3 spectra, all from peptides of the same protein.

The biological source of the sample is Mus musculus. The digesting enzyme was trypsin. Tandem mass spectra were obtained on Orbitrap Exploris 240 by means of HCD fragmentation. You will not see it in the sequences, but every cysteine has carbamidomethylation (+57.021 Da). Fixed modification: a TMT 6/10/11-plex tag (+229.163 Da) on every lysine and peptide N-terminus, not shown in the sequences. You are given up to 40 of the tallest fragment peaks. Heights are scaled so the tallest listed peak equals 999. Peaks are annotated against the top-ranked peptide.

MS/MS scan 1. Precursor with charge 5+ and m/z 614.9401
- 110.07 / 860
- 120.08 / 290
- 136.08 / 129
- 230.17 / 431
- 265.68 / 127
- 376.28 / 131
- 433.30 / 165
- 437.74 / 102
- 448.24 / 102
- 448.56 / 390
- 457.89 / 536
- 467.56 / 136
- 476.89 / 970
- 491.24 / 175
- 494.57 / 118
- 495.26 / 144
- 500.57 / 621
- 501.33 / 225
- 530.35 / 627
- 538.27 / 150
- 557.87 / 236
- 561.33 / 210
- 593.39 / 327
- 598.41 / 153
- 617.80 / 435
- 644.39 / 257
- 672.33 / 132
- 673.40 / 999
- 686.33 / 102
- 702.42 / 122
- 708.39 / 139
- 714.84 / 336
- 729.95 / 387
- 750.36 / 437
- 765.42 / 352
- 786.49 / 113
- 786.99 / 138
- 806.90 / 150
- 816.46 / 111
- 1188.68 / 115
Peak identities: 376.28 y1; 433.30 y2; 530.35 y3; 265.68 y3(2+); 644.39 y4; 501.33 y5(2+); 557.87 y6(2+); 593.39 y7(2+); 673.40 y8(2+); 729.95 y9(2+); 786.49 y10(2+); 448.24 b2; 561.33 b3; 708.39 b4; 765.42 b5; 495.26 b7(2+); 617.80 b10(2+); 686.33 b11(2+); 457.89 b11(3+); 714.84 b12(2+); 476.89 b12(3+); 750.36 b13(2+); 500.57 b13(3+); 806.90 b14(2+); 538.27 b14(3+); 702.42 int. CALK; 110.07 imm(H); 120.08 imm(F); 230.17 cleaved tag; 786.99 y10(2+)+i
Suggested sequence: MSIFGHSMGGHGALICALKNPGK (very strong)

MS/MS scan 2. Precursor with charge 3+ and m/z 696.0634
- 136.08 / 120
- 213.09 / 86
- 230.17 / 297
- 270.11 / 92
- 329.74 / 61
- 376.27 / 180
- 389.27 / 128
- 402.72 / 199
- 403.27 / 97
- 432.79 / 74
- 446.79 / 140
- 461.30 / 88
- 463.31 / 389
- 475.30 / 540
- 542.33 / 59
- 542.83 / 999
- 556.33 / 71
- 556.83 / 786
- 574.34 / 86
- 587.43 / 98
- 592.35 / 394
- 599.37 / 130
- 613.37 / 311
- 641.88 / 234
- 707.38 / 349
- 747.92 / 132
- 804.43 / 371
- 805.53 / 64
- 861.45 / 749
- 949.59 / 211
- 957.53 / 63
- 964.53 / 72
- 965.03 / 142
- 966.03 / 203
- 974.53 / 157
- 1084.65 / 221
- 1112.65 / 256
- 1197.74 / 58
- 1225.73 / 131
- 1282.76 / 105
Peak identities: 376.27 y1; 463.31 y2; 592.35 y3; 707.38 y4; 804.43 y5; 402.72 y5(2+); 861.45 y6; 974.53 y7; 587.43 b1; 329.74 b2(2+); 805.53 b3; 403.27 b3(2+); 446.79 b4(2+); 949.59 b5; 475.30 b5(2+); 1112.65 b6; 556.83 b6(2+); 1225.73 b7; 613.37 b7(2+); 1282.76 b8; 641.88 b8(2+); 747.92 b10(2+); 574.34 y3-18; 1084.65 a6; 1197.74 a7; 213.09 int. PD; 270.11 int. GPD; 136.08 imm(Y); 230.17 cleaved tag
Suggested sequence: KAFSGYLGPDESK (very strong)

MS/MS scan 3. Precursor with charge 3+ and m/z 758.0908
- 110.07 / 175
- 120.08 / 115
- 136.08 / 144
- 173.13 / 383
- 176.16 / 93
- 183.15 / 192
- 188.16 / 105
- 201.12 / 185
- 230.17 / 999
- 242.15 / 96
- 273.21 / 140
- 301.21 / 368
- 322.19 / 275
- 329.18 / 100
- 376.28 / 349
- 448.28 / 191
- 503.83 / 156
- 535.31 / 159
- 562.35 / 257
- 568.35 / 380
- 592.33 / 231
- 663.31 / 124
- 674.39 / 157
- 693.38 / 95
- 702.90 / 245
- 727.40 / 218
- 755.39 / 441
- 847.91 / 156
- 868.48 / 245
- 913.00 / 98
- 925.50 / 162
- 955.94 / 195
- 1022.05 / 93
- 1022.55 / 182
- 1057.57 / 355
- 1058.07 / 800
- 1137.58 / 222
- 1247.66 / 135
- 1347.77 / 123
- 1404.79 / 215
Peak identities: 376.28 y1; 562.35 y2; 503.83 y4(2+); 568.35 y5(2+); 1347.77 y7; 674.39 y7(2+); 1404.79 y8; 702.90 y8(2+); 913.00 y12(2+); 301.21 b1; 448.28 b2; 535.31 b3; 592.33 b4; 755.39 b5; 868.48 b6; 925.50 b7; 1022.55 b8; 1137.58 b9; 273.21 a1; 727.40 a5; 120.08 imm(F); 136.08 imm(Y); 230.17 cleaved tag
Suggested sequence: AFSGYLGPDESKWK (very strong)

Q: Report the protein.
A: S-formylglutathione hydrolase (Esd, Q9R0P3).

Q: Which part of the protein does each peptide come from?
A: MSIFGHSMGGHGALICALKNPGK (143-165), KAFSGYLGPDESK (186-198), AFSGYLGPDESKWK (187-200).

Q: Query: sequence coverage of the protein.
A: 13% (38 of 282 residues).